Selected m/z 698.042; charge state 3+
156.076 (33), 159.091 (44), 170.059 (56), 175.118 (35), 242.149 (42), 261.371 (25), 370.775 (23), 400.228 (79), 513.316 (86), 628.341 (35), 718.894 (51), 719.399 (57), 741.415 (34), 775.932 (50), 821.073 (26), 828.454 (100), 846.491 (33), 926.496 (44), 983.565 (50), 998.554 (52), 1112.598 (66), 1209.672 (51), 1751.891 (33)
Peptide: LQWDLPDQIHSSISLALR
Est. probability: 0.90
Next best: none
Modified residues: none
Elemental formula: C94H150N26O28
Calculated monoisotopic mass: 2091.1113 Da
Matched intensity: 32%
Backbone bonds with an ion: 4 of 17
From protein: Palmitoyl thioesterase CPT1C (CPT1C, Q8TCG5)
Order taken from the database: L1-Q2, W3-L5, P6-I9, H10-L17
What each peak is:
156.076 33 ?
159.091 44 immonium W
170.059 56 ?
175.118 35 y1
242.149 42 b2
261.371 25 ?
370.775 23 ?
400.228 79 a3
513.316 86 ?
628.341 35 ?
718.894 51 y13^2+
719.399 57 y13^2+ iso1
741.415 34 ?
775.932 50 ?
821.073 26 ?
828.454 100 ?
846.491 33 ?
926.496 44 ?
983.565 50 y9
998.554 52 ?
1112.598 66 ?
1209.672 51 ?
1751.891 33 ?

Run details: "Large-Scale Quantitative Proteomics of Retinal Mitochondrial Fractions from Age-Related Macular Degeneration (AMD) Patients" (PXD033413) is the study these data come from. Sampled organism(s): Homo sapiens. Recorded for this sample: material: retinal pigment epithelium, organelle-enriched fraction; clinical group: no AMD (Minnesota Grading System stage 1). Protease for the digest: trypsin. Spectra were acquired on Orbitrap Fusion Lumos.